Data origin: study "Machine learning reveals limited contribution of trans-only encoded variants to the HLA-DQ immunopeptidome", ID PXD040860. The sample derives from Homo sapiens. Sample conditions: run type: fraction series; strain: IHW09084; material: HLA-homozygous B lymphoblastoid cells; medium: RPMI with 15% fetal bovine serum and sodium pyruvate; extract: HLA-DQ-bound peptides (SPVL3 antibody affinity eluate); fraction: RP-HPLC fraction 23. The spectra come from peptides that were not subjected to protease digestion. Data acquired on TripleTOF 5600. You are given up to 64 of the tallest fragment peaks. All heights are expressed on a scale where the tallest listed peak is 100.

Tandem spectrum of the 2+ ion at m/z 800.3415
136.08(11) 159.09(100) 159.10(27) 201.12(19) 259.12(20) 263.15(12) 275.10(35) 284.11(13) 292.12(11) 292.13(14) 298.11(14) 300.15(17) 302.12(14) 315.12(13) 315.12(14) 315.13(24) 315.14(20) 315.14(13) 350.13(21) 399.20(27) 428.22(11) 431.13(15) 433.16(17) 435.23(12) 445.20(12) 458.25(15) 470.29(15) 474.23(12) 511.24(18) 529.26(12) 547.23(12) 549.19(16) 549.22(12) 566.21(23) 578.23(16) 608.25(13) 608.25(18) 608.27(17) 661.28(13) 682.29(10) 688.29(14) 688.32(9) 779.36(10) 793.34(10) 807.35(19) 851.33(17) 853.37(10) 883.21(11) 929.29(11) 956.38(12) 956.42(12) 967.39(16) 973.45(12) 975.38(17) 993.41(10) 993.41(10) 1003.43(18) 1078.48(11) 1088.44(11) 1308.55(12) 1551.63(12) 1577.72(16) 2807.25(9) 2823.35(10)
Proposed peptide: AQDLTDYGELSDWS
How sure: secure
Next best: none
Mods: none | Chemical formula: C69H98N16O28 | Theoretical neutral mass: 1598.6736 Da | Mass error: -3.2 ppm | Matched intensity: 27% | Organism: Homo sapiens | Neutral mass: 1598.668 Da | Residues the ladder does not order: A1-D3, G8-E9, L10-D12, W13-S14
Fragment ions:
292.13: y2
793.34: y7
956.38: y8
315.13: b3
428.22: b4
529.26: b5
807.35: b7
993.41: b9
1308.55: b12
779.36: a7
300.15: internal GEL
350.13: internal YGE
159.09: Imm-W